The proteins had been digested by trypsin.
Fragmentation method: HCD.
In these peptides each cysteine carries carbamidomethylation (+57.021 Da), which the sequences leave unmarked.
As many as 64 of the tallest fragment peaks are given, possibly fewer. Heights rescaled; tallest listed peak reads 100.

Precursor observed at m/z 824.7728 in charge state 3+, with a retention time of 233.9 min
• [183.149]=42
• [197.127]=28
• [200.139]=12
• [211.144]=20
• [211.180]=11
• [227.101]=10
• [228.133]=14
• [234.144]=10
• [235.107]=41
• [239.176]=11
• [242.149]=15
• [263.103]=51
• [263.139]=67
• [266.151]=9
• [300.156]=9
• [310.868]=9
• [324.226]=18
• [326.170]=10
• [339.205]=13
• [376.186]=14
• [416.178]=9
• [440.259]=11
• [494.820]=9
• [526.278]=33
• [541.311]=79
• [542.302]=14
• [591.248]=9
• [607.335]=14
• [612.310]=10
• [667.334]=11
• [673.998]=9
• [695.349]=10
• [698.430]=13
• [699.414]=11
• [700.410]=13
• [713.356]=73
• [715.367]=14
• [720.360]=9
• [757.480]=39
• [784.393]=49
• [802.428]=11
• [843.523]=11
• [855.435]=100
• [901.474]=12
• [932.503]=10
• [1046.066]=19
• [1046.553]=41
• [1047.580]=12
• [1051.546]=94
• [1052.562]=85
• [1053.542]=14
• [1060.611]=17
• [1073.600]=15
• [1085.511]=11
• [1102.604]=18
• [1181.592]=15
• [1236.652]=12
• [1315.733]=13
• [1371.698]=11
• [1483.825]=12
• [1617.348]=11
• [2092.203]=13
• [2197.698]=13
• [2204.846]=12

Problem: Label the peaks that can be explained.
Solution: internal-LP-28 = 183.15 | internal-PV = 197.13 | internal-NL-28 = 200.14 | internal-LP = 211.14 | internal-NL = 228.13 | a2 = 235.11 | internal-VAA = 242.15 | b2 = 263.10 | internal-PAP = 266.15 | internal-LPI = 324.23 | internal-PVAA = 339.21 | b3 = 376.19 | y4 = 440.26 | y11^2 = 526.28 | y5 = 541.31 | y7-18 = 695.35 | b6 = 699.41 | y7 = 713.36 | y8 = 784.39 | y9 = 855.44 | y11 = 1051.55 | b9 = 1073.60 | b10 = 1236.65

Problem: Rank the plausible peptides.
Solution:
1. N[+0.9840]FLPILFNLYGQPVAAGDTPAPR (near certain, 99%)

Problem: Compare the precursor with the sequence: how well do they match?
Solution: The calculated m/z comes out at 824.7689, for an error of +4.7 ppm.

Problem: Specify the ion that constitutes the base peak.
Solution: The signal at m/z 855.435 is annotated y9: the last 9 residues (AAGDTPAPR), charge 1+.

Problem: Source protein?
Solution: RRP12-like protein (RRP12, Q5JTH9), residues 688 to 710.